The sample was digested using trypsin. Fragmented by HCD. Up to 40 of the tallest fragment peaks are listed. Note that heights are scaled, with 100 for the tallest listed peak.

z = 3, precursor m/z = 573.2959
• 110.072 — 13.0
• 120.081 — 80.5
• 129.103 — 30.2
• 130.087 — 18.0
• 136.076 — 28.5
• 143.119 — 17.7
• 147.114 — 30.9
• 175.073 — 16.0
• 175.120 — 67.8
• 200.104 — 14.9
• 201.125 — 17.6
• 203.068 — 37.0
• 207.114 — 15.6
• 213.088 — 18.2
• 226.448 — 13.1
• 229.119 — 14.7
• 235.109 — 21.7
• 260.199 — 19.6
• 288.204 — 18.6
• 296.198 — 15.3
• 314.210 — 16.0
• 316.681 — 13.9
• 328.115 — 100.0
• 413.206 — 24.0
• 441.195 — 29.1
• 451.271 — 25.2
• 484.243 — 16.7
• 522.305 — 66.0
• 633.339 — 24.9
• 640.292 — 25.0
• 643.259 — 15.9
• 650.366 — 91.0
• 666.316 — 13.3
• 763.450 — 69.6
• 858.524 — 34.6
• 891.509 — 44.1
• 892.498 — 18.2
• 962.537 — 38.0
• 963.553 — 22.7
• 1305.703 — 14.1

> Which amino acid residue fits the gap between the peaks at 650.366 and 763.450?
The peaks are 113.084 apart, matching leucine or isoleucine (L/I) with residue mass 113.084.

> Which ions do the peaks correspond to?
int(PDD) 328.115, y5 650.366, y6 763.450, y1 175.120, y4 522.305, y7 891.509, b2 203.068, immonium Y 136.076, y3 451.271, int(PDDLAQ) 640.292, y5-NH3 633.339, b4 413.206, int(AY) 235.109, y2 288.204, int(PD) 213.088, int(DI-CO) 201.125, a2 175.073, b6 643.259, int(AY-CO) 207.114, int(AQ) 200.104, int(DI) 229.119

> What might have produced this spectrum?
  SDIPDDLAQIQAYIR [99%]

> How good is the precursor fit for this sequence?
Expected m/z 573.2967; deviation -1.4 ppm.

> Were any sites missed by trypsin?
No, none.

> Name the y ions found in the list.
y1, y2, y3, y4, y5, y6 and y7.

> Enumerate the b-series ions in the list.
b2, b4 and b6.